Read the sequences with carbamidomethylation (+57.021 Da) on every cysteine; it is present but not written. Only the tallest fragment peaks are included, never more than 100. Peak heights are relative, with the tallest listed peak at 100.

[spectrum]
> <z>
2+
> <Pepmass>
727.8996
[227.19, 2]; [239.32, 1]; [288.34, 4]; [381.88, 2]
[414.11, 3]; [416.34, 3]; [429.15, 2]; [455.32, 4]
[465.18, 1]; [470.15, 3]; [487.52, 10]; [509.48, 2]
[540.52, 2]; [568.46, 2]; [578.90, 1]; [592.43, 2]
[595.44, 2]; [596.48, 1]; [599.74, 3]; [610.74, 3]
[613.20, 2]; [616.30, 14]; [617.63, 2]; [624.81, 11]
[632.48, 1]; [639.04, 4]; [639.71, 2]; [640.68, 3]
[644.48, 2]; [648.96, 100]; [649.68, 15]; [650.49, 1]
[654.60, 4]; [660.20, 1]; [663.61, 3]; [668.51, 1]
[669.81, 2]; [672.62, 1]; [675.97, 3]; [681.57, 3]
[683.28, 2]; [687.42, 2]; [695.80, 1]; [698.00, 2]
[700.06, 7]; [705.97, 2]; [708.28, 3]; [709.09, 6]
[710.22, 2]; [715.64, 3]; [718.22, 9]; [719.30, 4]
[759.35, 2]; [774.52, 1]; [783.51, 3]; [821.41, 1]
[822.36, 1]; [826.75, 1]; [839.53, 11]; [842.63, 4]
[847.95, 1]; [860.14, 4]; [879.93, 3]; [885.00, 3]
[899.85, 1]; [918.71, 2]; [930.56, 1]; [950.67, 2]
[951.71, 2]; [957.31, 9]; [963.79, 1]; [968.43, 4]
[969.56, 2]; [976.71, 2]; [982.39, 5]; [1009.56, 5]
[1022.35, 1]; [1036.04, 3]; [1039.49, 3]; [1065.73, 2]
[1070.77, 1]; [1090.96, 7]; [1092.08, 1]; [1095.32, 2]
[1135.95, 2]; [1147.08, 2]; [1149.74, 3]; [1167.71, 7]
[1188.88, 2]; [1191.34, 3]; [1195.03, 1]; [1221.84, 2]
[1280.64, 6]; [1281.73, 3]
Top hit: SAPEIDIIEAQIR (99%)
Share of listed intensity explained: 48% | Cleavages seen: 8 of 12 | Taxon: Serendipita vermifera | Order taken from the database: S1-A2, P3-I5
Ion assignments:
648.96,y11(2+)
616.30,y5
839.53,b8
487.52,y4
957.31,y8
1167.71,b11
1280.64,b12
288.34,y2
968.43,b9
842.63,y7
1281.73,b12 iso1
1039.49,b10
708.28,b7-H2O
1149.74,b11-H2O
416.34,y3
950.67,b9-H2O
969.56,b9 iso1

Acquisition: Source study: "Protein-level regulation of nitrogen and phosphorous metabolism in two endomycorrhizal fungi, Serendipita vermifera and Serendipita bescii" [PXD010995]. The origin of the sample is Serendipita vermifera MAFF 305830. The sample: method: 2D LC-MS/MS, LTQ Orbitrap. Proteolysis: trypsin. Fragment masses are of low resolution, good to about 0.5 m/z.